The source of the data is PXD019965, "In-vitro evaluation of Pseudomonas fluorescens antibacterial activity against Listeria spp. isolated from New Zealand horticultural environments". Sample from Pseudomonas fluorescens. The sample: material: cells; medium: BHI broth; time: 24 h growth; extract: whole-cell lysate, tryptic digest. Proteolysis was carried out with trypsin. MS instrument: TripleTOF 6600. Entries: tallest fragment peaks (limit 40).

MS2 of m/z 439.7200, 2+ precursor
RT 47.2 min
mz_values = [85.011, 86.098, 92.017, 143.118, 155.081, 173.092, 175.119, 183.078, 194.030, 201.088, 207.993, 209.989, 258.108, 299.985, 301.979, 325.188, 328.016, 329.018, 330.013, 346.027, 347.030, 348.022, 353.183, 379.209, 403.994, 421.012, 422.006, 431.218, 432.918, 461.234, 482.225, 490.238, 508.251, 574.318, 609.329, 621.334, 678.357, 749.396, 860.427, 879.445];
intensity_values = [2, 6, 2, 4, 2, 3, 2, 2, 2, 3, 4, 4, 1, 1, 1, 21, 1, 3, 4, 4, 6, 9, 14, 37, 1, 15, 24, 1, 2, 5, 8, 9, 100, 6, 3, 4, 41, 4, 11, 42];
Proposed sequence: EAVAEGFR 99%
Modifications: none
Chemical formula: C38H59N11O13
Share of listed intensity explained: 54%
Bond coverage: 5 of 7
Marked peaks:
| m/z | ion |
|---|---|
| 173.092 | a2 |
| 175.119 | y1 |
| 183.078 | b2-H2O |
| 201.088 | b2 |
| 258.108 | int. AEG |
| 353.183 | b4-H2O |
| 379.209 | y3 |
| 482.225 | b5-H2O |
| 490.238 | y4-H2O |
| 508.251 | y4 |
| 678.357 | y6 |
| 749.396 | y7 |